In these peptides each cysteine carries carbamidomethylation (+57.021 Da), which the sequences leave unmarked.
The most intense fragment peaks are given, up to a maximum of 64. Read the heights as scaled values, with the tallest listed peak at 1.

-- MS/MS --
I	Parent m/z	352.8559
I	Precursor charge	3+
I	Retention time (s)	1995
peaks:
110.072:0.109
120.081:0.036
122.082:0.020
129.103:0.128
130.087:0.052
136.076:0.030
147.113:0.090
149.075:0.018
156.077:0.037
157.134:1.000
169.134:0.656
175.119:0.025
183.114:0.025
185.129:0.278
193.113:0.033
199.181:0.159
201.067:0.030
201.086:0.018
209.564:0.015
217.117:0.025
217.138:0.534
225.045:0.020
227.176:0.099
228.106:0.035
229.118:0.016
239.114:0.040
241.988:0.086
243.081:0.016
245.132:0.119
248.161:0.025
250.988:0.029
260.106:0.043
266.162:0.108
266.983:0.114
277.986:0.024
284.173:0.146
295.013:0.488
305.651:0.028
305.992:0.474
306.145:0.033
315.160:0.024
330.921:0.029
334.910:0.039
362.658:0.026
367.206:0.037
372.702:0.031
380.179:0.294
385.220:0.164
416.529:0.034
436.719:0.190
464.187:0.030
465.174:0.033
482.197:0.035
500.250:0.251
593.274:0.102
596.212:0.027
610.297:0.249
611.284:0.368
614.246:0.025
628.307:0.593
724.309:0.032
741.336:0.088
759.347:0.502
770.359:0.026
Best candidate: ALLMQDTHK (0.99)
Modifications: none
Elemental formula: C45H77N13O14S
Intensity explained: 68%
Cleavages seen: 7 of 8
From protein: Bifunctional 3'-phosphoadenosine 5'-phosphosulfate synthase 1 (PAPSS1, O43252)
Location: 429-437
Taxon: Homo sapiens
Observed mass: 1055.546 Da
Stretches of unproven order: A1-L2
Explained peaks: 110.072: immonium H, 129.103: y1-H2O, 130.087: y1-NH3, 147.113: y1, 157.134: a2, 185.129: b2, 193.113: y3++, 199.181: internal LL-CO, 217.138: internal LM-CO, 227.176: internal LL, 239.114: internal TH, 245.132: internal LM, 260.106: internal MQ, 266.162: y2-H2O, 284.173: y2, 305.651: y5-H2O++, 306.145: y5-NH3++, 367.206: y3-H2O, 380.179: y6++, 385.220: y3, 436.719: y7++, 482.197: internal QDTH, 500.250: y4, 610.297: y5-H2O, 611.284: y5-NH3, 628.307: y5, 741.336: y6-H2O, 759.347: y6

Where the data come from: Sample from Homo sapiens. Ions fragmented via HCD.